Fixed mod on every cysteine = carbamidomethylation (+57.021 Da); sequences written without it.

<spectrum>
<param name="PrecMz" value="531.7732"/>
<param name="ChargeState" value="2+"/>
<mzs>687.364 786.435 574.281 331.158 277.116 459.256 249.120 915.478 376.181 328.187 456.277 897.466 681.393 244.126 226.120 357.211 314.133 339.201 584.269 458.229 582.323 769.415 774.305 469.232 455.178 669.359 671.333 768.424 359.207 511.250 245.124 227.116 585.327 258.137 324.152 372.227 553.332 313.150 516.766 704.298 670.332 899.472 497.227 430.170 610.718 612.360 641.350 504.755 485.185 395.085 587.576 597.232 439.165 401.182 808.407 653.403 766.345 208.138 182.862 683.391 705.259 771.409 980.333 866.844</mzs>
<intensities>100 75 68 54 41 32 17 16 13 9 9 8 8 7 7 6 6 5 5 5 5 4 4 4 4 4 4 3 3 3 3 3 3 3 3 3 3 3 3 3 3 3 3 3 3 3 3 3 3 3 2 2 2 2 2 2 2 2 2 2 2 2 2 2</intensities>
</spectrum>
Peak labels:
244.126 DK internal
249.120 a2+
277.116 b2+
313.150 y3-H2O+
314.133 y3-NH3+
328.187 VID internal
331.158 y3+
357.211 IDK internal
376.181 b3+
456.277 VIDK internal
459.256 y4+
574.281 y5+
669.359 y6-H2O+
670.332 y6-NH3+
687.364 y6+
768.424 y7-H2O+
769.415 y7-NH3+
786.435 y7+
897.466 y8-H2O+
915.478 y8+
Putative peptide: FEVIDKPQS
Probability: 0.99
Modifications: none | Precursor mass error: -7.0 ppm | Order taken from the database: P7-S9

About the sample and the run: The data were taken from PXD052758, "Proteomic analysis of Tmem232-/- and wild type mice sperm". organism=Mus musculus. Sample details: material: sperm from caudal epididymis; time: 8 weeks old; multiplexed genotypes: Tmem232 knockout and wild type. Protein cleavage by trypsin. Spectra from timsTOF Pro. Fragment peaks have been charge-reduced to 1+ wherever their charge could be determined.